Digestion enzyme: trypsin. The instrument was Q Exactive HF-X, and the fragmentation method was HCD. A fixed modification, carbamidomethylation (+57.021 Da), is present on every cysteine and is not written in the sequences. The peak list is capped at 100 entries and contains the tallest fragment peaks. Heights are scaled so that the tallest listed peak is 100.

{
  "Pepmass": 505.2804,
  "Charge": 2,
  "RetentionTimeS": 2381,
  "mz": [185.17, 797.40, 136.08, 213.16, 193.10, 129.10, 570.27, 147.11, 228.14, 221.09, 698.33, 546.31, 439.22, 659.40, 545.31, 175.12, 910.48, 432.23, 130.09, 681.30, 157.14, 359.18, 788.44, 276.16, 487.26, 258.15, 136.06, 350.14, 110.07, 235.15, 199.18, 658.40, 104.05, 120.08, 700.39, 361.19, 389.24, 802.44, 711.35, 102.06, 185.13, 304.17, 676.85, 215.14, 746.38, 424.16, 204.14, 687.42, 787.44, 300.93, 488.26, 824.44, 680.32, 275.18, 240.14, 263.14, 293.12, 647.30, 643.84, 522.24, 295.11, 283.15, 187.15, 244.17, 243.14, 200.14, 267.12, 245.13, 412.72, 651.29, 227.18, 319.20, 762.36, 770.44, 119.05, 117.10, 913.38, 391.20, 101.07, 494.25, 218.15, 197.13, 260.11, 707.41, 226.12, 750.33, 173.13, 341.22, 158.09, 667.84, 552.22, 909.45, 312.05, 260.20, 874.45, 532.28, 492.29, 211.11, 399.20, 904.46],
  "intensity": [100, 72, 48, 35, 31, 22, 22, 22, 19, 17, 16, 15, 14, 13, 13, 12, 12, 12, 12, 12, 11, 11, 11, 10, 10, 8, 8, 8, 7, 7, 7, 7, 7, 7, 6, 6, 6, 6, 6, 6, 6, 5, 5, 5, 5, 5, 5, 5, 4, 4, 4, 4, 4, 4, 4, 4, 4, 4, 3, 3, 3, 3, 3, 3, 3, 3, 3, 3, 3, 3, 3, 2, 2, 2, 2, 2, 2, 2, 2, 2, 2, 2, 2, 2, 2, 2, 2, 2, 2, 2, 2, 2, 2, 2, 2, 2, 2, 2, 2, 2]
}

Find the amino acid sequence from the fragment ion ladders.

The 2+ precursor at m/z 505.2804 corresponds to a neutral mass of 1008.546 Da.

y ions read from the C-terminal end; the starting point is water plus a proton (19.018):
y1 147.11: +128.09 = K
y2 276.16: +129.05 = E
y3 439.22: +163.06 = Y
y4 570.27: +131.05 = M
y5 698.33: +128.06 = Q
y6 797.40: +99.07 = V
y7 910.48: +113.08 = L/I
Beyond the last y ion, up to the whole peptide (MH+): 99.07 = V

The match is VIVQMYEK (calculated mass 1008.531 Da). The mass differences alone cannot distinguish L from I.

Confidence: 0.99
Matched peaks:
ion	m/z
imm. Q	101.07
imm. E	102.06
imm. M	104.05
y1-18	129.10
y1-17	130.09
imm. Y	136.08
y1	147.11
a2	185.17
int. VQ-28	200.14
b2	213.16
int. VQ	228.14
y2-18	258.15
int. QM	260.11
int. MY-28	267.12
y2	276.16
int. YE	293.12
int. MY	295.11
int. IVQ	341.22
int. VQM	359.18
y6^2	399.20
int. MYE	424.16
y3	439.22
int. QMYE	552.22
y4	570.27
y5-18	680.32
y5-17	681.30
y5	698.33
y6	797.40
y7	910.48